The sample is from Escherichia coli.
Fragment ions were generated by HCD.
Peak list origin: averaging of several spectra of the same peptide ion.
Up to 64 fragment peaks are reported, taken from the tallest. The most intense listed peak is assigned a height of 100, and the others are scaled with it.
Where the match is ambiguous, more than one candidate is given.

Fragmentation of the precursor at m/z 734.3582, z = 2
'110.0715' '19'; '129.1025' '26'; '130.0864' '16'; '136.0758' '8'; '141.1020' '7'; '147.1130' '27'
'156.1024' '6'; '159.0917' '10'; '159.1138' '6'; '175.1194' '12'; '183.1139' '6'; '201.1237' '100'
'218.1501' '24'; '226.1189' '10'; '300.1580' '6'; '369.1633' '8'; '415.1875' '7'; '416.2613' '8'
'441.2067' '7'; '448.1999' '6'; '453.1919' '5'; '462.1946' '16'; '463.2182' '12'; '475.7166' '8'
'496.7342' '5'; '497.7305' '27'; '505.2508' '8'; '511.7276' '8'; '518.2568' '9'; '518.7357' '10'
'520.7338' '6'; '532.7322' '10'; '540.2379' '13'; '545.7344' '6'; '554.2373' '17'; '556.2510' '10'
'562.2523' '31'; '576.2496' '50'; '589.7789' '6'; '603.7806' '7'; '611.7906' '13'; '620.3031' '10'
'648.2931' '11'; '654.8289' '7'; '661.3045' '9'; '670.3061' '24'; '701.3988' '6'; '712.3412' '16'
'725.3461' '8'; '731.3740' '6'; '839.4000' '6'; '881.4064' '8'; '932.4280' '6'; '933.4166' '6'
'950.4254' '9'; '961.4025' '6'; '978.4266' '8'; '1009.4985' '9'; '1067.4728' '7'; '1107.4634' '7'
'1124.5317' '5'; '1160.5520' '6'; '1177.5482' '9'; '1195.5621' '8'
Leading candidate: DIADAVTAAGVEVAK plus a potassium ion in place of a proton (+37.956 Da), site not determined
Posterior probability: 90%
Competing matches: n/a
Explained peaks:
ion	m/z
y1-H2O	129.1025
y1-NH3	130.0864
y1	147.1130
a2	201.1237
y2	218.1501
b3	300.1580
y12-NH3++	576.2496
y13-NH3++	611.7906
y13++	620.3031
precursor-H2O++	725.3461